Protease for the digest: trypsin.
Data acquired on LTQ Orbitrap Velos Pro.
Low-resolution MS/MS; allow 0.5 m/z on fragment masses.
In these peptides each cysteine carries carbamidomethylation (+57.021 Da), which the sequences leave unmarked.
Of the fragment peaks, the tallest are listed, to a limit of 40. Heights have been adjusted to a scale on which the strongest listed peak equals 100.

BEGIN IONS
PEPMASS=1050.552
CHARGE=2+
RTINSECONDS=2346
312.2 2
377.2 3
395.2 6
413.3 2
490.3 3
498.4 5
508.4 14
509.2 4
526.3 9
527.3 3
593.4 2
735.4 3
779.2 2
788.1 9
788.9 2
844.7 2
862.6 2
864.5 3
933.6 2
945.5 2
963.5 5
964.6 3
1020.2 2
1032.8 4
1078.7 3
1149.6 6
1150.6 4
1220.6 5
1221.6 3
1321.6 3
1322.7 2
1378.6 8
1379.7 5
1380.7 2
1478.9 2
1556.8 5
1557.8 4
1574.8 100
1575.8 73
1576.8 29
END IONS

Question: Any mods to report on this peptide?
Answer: No modifications to list.

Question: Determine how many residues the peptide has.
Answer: It contains 21 residues.

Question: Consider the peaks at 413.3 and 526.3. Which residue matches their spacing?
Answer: The interval measures 113.0 and matches leucine or isoleucine (L/I), residue mass 113.1.

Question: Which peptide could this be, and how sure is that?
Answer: PLTTIPVGTAADVEAAFAEAR [very strong, 99%]

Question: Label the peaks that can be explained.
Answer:
m/z 593.4: y5
m/z 735.4: y7
m/z 864.5: y8
m/z 963.5: y9
m/z 1078.7: y10
m/z 1149.6: y11
m/z 1220.6: y12
m/z 1321.6: y13
m/z 1378.6: y14
m/z 1574.8: y16
m/z 788.1: y16(2+)
m/z 312.2: b3
m/z 413.3: b4
m/z 526.3: b5
m/z 945.5: y9-18
m/z 1556.8: y16-18
m/z 395.2: b4-18
m/z 508.4: b5-18
m/z 862.6: b9-18
m/z 933.6: b10-18
m/z 498.4: a5
m/z 509.2: b5-18 13C
m/z 527.3: b5 13C
m/z 964.6: y9 13C
m/z 1150.6: y11 13C
m/z 1221.6: y12 13C
m/z 1322.7: y13 13C
m/z 1379.7: y14 13C
m/z 1575.8: y16 13C

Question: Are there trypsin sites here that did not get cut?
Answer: No missed cleavages.

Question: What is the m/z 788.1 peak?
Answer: m/z 788.1 is due to y16(2+), that is, the last 16 residues (PVGTAADVEAAFAEAR), charge 2+.

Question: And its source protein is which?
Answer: Putative succinate-semialdehyde dehydrogenase [NADP(+)] 2 (gabD2, P9WNX7), residues 37 to 57.